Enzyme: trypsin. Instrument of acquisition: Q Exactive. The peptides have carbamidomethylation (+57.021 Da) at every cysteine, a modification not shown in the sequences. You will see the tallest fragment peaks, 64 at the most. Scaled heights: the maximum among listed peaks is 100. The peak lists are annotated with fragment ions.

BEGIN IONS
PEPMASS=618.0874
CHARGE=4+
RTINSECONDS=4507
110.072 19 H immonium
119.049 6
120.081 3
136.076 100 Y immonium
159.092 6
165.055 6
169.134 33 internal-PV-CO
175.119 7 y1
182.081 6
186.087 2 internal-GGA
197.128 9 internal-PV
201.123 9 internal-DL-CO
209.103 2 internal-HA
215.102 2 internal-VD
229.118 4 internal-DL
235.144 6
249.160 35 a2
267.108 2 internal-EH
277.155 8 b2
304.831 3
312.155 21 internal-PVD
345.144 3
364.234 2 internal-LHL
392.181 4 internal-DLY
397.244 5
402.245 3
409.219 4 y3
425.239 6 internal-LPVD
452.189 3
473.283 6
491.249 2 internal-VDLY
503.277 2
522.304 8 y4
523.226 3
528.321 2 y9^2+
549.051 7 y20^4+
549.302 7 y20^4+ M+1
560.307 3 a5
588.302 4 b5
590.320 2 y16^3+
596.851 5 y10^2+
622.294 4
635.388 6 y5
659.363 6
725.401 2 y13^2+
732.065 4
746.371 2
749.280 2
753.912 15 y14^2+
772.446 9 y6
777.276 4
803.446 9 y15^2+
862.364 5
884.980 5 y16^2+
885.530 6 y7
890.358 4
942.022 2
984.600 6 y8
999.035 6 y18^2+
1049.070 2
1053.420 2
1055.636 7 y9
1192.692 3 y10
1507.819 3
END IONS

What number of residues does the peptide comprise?
The peptide has 22 residues.

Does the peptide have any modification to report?
No, nothing to report.

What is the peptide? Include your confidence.
YLPVDLYVGGAEHAVLHLLYAR [99%]